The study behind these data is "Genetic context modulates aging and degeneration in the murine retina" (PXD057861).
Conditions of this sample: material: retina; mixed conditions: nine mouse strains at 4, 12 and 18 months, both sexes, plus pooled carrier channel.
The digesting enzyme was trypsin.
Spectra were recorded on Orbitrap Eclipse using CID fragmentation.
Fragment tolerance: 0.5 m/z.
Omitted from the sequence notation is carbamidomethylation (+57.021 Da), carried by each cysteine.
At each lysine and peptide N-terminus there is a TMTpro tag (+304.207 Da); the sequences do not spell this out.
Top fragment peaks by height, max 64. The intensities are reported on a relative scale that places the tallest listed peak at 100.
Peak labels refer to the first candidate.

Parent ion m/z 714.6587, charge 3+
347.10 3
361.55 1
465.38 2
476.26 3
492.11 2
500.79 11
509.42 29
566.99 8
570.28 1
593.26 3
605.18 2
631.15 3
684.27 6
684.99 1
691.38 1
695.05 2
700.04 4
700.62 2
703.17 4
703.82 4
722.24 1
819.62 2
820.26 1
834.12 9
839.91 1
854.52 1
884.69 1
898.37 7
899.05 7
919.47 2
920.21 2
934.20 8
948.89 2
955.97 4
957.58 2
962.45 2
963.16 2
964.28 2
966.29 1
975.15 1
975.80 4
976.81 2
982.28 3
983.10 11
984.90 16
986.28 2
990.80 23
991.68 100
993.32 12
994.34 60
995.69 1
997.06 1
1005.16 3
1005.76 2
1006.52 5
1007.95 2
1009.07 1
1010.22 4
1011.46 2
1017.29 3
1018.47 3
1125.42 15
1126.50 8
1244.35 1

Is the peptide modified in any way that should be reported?
Modifications to report: none.

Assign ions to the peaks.
347.10 y3 | 476.26 y4 | 1017.29 y8 | 509.42 y8(2+) | 566.99 y9(2+) | 631.15 y10(2+) | 593.26 b2 | 1010.22 b5 | 1125.42 b6 | 834.12 b10(2+) | 898.37 b11(2+) | 984.90 b13(2+) | 993.32 b5-NH3 | 1126.50 b6 isotope

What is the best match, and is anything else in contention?
CQQCEDQQREEATR
Reliability: near certain, 99%

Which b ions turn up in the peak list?
b2, b5, b6, b10, b11 and b13.

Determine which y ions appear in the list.
y3, y4, y8, y9 and y10.

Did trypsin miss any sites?
Uncut after R9; total 1.